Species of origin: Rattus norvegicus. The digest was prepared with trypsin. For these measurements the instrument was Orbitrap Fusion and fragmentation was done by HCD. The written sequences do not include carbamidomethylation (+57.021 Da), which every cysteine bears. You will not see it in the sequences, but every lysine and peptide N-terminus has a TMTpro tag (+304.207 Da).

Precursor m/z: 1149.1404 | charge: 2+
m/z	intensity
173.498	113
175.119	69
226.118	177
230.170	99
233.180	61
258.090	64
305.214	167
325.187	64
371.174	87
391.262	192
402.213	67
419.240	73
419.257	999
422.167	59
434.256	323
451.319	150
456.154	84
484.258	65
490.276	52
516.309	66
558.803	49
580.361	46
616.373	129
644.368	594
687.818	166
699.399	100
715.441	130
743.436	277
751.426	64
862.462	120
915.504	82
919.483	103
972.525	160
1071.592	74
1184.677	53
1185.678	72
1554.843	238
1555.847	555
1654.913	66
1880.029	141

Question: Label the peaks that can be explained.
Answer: 175.12 (y1 +R), 419.24 (y3 +PF), 490.28 (y4 +A), 915.50 (y9), 972.53 (y10 +G), 1071.59 (y11 +V), 1184.68 (y12 +L), 1554.84 (y15 +PCI), 419.26 (b1 +N), 516.31 (b2 +P), 644.37 (b3 +Q), 743.44 (b4 +V), 402.21 (y3-NH3), 391.26 (a1), 616.37 (a3), 715.44 (a4), 226.12 (internal-PQ), 258.09 (internal-PC), 325.19 (internal-PQV), 371.17 (internal-PCI), 484.26 (internal-PCIL), 305.21 (cleaved tag), 1185.68 (y12 iso1)

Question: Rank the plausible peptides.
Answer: NPQVPCILVGPGTGIAPFR
Est. probability: 0.99